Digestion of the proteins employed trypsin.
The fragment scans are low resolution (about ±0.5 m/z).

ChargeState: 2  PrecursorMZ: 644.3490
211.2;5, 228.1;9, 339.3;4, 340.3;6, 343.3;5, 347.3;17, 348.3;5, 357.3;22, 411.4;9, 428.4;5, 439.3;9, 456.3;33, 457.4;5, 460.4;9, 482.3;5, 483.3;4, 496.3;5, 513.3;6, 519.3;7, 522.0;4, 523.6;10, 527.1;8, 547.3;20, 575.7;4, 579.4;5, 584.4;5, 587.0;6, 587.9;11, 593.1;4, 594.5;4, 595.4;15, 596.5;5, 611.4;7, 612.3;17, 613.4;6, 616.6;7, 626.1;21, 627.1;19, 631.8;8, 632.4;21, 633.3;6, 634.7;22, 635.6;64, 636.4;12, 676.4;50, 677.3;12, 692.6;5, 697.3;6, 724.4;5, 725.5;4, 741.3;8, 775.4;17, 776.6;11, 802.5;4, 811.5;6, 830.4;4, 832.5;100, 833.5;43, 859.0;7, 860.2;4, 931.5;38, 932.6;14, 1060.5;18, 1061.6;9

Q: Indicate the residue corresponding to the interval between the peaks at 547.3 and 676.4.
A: It works out to 129.1, which fits glutamate (E) (residue mass 129.0).

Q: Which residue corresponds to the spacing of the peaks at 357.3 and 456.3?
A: Observed 99.0, residue mass 99.1, matched to valine (V).

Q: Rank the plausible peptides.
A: INEVGVESITAR - confident, 99%

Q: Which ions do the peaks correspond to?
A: 832.5 (y8) | 635.6 (parent-H2O(2+)) | 676.4 (y6) | 833.5 (y8 isotope) | 931.5 (y9) | 456.3 (b4) | 357.3 (b3) | 547.3 (y5) | 1060.5 (y10) | 347.3 (y3) | 775.4 (y7) | 612.3 (b6) | 595.4 (b6-NH3) | 932.6 (y9 isotope) | 677.3 (y6 isotope) | 587.9 (y11(2+)) | 228.1 (b2) | 439.3 (b4-NH3) | 1061.6 (y10 isotope) | 460.4 (y4) | 741.3 (b7) | 811.5 (b8-NH3) | 513.3 (b5) | 613.4 (b6 isotope) | 340.3 (b3-NH3) | 457.4 (b4 isotope) | 724.4 (b7-NH3) | 596.5 (b6-NH3 isotope) | 428.4 (a4) | 496.3 (b5-NH3) | 211.2 (b2-NH3) | 584.4 (a6)